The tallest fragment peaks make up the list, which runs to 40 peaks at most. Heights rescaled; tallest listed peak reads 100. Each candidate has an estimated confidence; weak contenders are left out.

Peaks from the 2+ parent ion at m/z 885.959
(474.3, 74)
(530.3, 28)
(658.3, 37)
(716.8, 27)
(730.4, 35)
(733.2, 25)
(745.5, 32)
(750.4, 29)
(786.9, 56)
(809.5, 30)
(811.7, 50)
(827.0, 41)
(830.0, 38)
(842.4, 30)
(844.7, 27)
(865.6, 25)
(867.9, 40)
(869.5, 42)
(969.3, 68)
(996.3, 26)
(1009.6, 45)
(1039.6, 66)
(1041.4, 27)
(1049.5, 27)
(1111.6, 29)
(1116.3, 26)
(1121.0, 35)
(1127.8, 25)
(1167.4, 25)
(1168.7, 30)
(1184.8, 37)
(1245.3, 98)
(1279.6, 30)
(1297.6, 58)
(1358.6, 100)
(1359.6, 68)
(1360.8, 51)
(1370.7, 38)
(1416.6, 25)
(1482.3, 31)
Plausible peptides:
#1 LSLVNEM[Oxidation]YFAIALDR (90%)
Molecular formula: C80H127N19O24S
Share of listed intensity explained: 24%
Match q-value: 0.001
Protein: Succinate--CoA ligase [ADP-forming] subunit beta, mitochondrial (KP509_13G077600, A0A8T2TJ41)
Protein positions: 138-152
Order not shown by the fragments: L1-V4, N5-F9, A10-I11, A12-R15
Peaks accounted for:
* 474.3 = y(4)
* 658.3 = y(6)
* 1358.6 = y(11)
* 1297.6 = b(11)
* 1167.4 = b(10)-NH3
* 1279.6 = b(11)-H2O
* 1359.6 = y(11) iso1

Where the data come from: This one is from Ceratopteris richardii. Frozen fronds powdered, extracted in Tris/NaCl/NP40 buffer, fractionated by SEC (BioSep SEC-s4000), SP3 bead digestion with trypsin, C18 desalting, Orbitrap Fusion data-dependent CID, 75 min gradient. Sample details: run type: fraction series; material: frond extract; extract: native extract, size exclusion chromatography. The digesting enzyme was trypsin. Source instrument: Orbitrap Fusion. The fragment scans are low resolution (about ±0.5 m/z).